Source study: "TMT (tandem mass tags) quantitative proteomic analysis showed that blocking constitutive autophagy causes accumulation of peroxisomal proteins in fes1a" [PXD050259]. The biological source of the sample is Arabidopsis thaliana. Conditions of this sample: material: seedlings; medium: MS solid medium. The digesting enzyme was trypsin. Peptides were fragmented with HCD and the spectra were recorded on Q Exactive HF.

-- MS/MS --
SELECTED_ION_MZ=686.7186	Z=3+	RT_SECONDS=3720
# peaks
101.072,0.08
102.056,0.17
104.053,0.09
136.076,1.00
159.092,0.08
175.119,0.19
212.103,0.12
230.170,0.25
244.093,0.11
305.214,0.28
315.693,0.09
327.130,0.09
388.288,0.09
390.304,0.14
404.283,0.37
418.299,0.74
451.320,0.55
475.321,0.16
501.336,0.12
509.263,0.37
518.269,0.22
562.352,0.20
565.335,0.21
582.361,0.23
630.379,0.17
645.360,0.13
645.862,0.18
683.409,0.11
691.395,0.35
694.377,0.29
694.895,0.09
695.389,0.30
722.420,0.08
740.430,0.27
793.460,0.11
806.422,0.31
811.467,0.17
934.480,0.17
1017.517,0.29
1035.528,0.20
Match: [+304.2071]-LGSEDQTIVAGTMK[+304.2071]
Probability correct: 99%
Alternatives: none
Elemental formula: C76[13C]14H154N18[15N]4O29S | Calculated monoisotopic mass: 2057.1324 Da | Mass error: +0.8 ppm | Matched intensity: 55% | Bond coverage: 12 of 13 | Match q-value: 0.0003 | Residues whose order the peaks leave open: I8-V9
Peaks accounted for:
* 451.320 = y1
* 582.361 = y2
* 683.409 = y3
* 740.430 = y4
* 811.467 = y5
* 418.299 = b1
* 475.321 = b2
* 562.352 = b3
* 691.395 = b4
* 806.422 = b5
* 934.480 = b6
* 1035.528 = b7
* 565.335 = y2-NH3
* 722.420 = y4-H2O
* 793.460 = y5-H2O
* 1017.517 = b7-H2O
* 390.304 = a1
* 244.093 = DQ internal
* 101.072 = Q immonium
* 102.056 = E immonium
* 104.053 = M immonium
* 305.214 = intact tag